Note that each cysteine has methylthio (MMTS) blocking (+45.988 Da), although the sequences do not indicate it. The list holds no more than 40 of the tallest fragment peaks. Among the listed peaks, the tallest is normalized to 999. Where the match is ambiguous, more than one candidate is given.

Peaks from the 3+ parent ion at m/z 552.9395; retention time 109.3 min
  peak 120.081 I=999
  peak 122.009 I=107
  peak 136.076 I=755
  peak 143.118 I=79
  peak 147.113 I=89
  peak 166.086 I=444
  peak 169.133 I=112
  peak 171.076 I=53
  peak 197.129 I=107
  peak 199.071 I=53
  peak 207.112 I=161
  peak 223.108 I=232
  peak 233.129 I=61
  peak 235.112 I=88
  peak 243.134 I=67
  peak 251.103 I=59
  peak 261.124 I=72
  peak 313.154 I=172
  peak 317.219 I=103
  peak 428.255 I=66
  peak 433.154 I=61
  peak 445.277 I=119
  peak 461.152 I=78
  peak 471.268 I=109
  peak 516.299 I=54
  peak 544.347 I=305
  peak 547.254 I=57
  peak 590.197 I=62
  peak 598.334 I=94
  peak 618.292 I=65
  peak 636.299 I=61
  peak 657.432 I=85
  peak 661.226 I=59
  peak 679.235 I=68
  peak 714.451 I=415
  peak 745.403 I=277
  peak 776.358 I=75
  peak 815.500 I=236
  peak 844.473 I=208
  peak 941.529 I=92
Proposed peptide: ESCLEAYTGIVQGLK (confidence 99%)
Modified residues: only the fixed ones | Elemental formula: C71H117N17O24S2 | Calculated mass: 1655.7899 Da | Matched intensity: 40% | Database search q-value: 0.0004 | Protein's organism: Rattus norvegicus | Order taken from the database: E1-A6, G13-L14
Assignments:
  136.08 imm. Y
  147.11 y1
  199.07 b2-H2O
  243.13 LE internal
  317.22 y3
  428.26 y4-NH3
  445.28 y4
  461.15 b4-H2O
  516.30 y10-H2O++
  544.35 y5
  590.20 b5-H2O
  657.43 y6
  661.23 b6-H2O
  679.24 b6
  714.45 y7
  815.50 y8

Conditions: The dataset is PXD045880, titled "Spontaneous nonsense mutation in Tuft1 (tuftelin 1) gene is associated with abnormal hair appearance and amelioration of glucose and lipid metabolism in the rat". Derived from Rattus norvegicus. The sample: strain: BXH6 recombinant inbred; material: liver; genotype: wild type. Protease for the digest: trypsin. The spectra come from Orbitrap Exploris 480, and fragmentation was by HCD.